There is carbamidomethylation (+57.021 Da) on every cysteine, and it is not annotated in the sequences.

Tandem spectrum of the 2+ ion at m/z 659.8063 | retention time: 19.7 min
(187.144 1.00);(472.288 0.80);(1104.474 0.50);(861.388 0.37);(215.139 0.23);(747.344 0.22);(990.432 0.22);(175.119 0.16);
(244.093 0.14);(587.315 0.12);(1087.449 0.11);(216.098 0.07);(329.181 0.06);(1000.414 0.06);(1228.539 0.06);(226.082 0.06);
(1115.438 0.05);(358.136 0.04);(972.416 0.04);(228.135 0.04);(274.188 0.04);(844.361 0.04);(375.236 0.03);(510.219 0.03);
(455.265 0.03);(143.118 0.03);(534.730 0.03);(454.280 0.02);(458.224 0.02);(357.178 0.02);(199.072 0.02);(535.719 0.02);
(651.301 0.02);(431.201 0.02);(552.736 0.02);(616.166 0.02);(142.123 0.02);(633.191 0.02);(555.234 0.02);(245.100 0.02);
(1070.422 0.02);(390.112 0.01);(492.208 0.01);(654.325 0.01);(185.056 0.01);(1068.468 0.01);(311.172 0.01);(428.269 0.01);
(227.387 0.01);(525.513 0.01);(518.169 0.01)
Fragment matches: [(175.119, "y1 +R"), (274.188, "y2 +V"), (375.236, "y3 +T"), (472.288, "y4 +P"), (587.315, "y5 +D"), (747.344, "y6 +C"), (861.388, "y7 +N"), (431.201, "y7^2+"), (990.432, "y8 +E"), (1104.474, "y9 +N"), (552.736, "y9^2+"), (215.139, "b2 +TL"), (329.181, "b3 +N"), (458.224, "b4 +E"), (454.280, "y4-H2O"), (455.265, "y4-NH3"), (844.361, "y7-NH3"), (972.416, "y8-H2O"), (1087.449, "y9-NH3"), (311.172, "b3-H2O"), (187.144, "a2"), (216.098, "internal-NE-CO"), (226.082, "internal-NE-H2O"), (228.135, "internal-LN"), (244.093, "internal-NE"), (357.178, "internal-LNE"), (358.136, "internal-NEN"), (518.169, "internal-NENC")]
Top hit: TLNENCDPTVR
Confidence: high, 99%
Elemental formula: C52H87N17O21S | Error: -0.2 ppm | Explained intensity: 90% | Backbone bonds with an ion: 9 of 10 | From protein: UPF0047 protein YjbQ (yjbQ, P0AF49) | Location: 50-60 | Taxon: Escherichia coli | Specificity: one end was not made by the enzyme

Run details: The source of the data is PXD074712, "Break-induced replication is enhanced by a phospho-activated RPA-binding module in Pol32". Species listed for the study: Escherichia coli and Saccharomyces cerevisiae. Recorded for this sample: material: recombinant Trx-Pol32 RBM (aa 248-264) fusion protein expressed in E. coli; treatment: in vitro kinase reaction with TAP-tagged Cdc5. For digestion, trypsin was used. Peptides were fragmented with HCD and the spectra were recorded on Orbitrap Exploris 480.